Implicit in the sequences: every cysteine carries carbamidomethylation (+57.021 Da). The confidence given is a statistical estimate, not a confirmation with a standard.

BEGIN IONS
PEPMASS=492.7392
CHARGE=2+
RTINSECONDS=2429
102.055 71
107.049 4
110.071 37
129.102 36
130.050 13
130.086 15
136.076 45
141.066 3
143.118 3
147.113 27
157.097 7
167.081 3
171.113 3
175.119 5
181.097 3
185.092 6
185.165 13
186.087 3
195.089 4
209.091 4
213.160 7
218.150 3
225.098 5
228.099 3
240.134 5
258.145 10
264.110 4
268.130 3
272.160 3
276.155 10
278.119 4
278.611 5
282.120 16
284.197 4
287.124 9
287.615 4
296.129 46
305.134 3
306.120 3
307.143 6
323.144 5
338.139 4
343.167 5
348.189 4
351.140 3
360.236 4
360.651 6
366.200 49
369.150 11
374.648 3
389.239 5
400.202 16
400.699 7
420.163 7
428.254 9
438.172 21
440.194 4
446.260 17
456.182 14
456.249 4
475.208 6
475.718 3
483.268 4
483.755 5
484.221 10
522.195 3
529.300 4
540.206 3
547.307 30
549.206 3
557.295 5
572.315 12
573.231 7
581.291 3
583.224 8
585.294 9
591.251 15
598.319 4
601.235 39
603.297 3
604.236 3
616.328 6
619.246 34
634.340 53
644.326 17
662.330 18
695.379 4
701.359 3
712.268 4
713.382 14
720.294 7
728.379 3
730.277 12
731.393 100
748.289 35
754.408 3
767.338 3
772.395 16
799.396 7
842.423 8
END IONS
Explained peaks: no assignments
First choice: unidentified
Measured neutral mass: 983.464 Da

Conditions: Proteolysis: trypsin. Instrument used: Orbitrap Exploris 480. Fragmentation used: HCD.